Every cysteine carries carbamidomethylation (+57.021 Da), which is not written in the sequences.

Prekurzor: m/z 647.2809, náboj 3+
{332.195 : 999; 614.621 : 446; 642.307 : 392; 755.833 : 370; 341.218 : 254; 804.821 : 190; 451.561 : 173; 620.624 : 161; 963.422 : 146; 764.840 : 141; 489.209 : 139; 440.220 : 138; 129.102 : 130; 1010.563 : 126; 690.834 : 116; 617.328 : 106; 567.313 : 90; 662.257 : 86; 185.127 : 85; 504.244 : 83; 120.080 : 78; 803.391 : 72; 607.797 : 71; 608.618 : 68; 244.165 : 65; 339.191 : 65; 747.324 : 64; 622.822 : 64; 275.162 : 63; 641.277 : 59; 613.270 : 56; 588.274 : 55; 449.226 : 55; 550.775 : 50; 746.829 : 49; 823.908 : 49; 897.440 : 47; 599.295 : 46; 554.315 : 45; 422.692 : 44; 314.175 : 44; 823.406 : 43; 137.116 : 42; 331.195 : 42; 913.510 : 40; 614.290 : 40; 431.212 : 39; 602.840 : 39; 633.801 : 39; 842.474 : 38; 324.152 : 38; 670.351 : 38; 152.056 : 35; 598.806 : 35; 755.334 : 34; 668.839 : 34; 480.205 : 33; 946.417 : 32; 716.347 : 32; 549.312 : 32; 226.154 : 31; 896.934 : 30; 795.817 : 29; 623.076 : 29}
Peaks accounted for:
m/z 332.195: y(2)
m/z 614.621: precursor-H3PO4^3
m/z 755.833: b(13)-H3PO4^2
m/z 804.821: b(13)^2
m/z 963.422: y(8)
m/z 764.840: y(13)-H3PO4^2
m/z 489.209: b(7)^2
m/z 440.220: b(7)-H3PO4^2
m/z 617.328: y(5)
m/z 662.257: b(10)^2
m/z 185.127: y(1)
m/z 504.244: y(4)
m/z 120.080: imm(F)
m/z 803.391: y(7)
m/z 339.191: b(5)-H3PO4^2
m/z 275.162: b(4)-H3PO4^2
m/z 641.277: precursor-H2O^3
m/z 613.270: b(10)-H3PO4^2
m/z 422.692: b(6)-H2O^2
m/z 324.152: b(4)^2
m/z 480.205: b(7)-H2O^2
m/z 549.312: b(4)-H3PO4
m/z 795.817: b(13)-H2O^2
Proposed sequence: FR[+10.0083]R[+10.0083]S[+79.9663]QSDCGELGDFR[+10.0083], 95%
Modified residues: a heavy SILAC label on R2, a heavy SILAC label on R3, phosphorylation on S4 and a heavy SILAC label on R15 | Calculated monoisotopic mass: 1938.8186 Da | Error: +1.2 ppm | Share of listed intensity explained: 55% | Measured neutral mass: 1938.821 Da

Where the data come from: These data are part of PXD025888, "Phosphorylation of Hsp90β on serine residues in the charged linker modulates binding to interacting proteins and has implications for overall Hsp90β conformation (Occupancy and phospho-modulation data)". The biological source of the sample is Homo sapiens. The instrument was Orbitrap Fusion.